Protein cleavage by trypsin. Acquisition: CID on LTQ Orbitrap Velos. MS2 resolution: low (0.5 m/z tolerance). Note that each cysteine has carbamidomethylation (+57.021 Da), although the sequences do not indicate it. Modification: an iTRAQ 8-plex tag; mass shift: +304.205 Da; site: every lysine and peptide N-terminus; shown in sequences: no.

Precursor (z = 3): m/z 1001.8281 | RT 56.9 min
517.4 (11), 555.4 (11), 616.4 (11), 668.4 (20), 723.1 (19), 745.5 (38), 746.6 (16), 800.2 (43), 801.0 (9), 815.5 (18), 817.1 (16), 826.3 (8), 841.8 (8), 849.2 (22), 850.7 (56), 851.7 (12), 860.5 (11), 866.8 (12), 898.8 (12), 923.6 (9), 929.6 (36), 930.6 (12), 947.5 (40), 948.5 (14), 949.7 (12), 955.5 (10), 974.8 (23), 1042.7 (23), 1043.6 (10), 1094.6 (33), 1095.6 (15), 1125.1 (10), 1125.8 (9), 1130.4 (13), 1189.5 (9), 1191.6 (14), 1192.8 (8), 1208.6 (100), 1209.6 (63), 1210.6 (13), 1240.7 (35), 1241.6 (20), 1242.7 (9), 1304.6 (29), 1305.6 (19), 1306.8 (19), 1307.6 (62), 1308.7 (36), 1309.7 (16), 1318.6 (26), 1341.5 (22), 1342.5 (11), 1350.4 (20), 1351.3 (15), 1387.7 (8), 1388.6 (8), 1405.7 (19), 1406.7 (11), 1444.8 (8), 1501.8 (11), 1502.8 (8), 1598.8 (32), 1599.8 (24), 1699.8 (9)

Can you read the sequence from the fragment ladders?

In neutral form, the 3+ precursor at m/z 1001.8281 has a mass of 3002.462 Da.

y series (read from the C-terminus; start 19.018, water plus a proton):
y ion 517.4: +498.4 = a stretch of undetermined residues
y ion 616.4: +99.0 = V
y ion 745.5: +129.1 = E
y ion 860.5: +115.0 = D
y ion 947.5: +87.0 = S
y ion 1094.6: +147.1 = F
y ion 1208.6: +114.0 = N
y ion 1307.6: +99.0 = V
y ion 1444.8: +137.2 = H
y ion 1501.8: +57.0 = G
y ion 1598.8: +97.0 = P
y ion 1699.8: +101.0 = T
Last y ion to MH+: 1303.7 = a stretch of undetermined residues

b ladder (N-terminus first), start = proton (1.007):
b2 555.4: +554.4 = possibly H + L/I, or S + Y, after taking off the terminal +304.21
b3 668.4: +113.0 = L/I
b4 815.5: +147.1 = F
b5 929.6: +114.1 = N
b6 1042.7: +113.1 = L/I
b7 1189.5: +146.8 = a gap consistent with F, or M(+15.99)
b8 1304.6: +115.1 = D
b9 1405.7: +101.1 = T

These steps get as far as (554.4 Da)LFNL(146.8 Da)DTPGHVNFSDEV(498.4 Da), leaving the gaps open. Leu and Ile weigh the same, so both are written L.

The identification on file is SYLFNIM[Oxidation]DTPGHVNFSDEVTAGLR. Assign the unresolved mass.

The gap of 554.4 is [iTRAQ8plex]-SY, calculated 554.301.
The gap of 146.8 is M[Oxidation], calculated 147.035.
The gap of 498.4 is TAGLR, calculated 498.291.
The whole peptide comes to 3002.475 Da, against 3002.462 measured.

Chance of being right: 99%
Peak assignments:
517.4: y_5
555.4: b_2
616.4: y_6
668.4: b_3
723.1: y_13²⁺
745.5: y_7
746.6: y_7 13C
800.2: y_15²⁺
815.5: b_4
817.1: y_22³⁺
849.2: b_12²⁺
850.7: y_16²⁺
860.5: y_8
929.6: b_5
930.6: b_5 13C
947.5: y_9
948.5: y_9 13C
955.5: b_14²⁺
1042.7: b_6
1043.6: b_6 13C
1094.6: y_10
1095.6: y_10 13C
1189.5: b_7
1208.6: y_11
1209.6: y_11 13C
1304.6: b_8
1305.6: b_8 13C
1306.8: y_23²⁺
1307.6: y_12
1308.7: y_12 13C
1387.7: b_9-H2O
1388.6: b_9-NH3
1405.7: b_9
1406.7: b_9 13C
1444.8: y_13
1501.8: y_14
1598.8: y_15
1599.8: y_15 13C
1699.8: y_16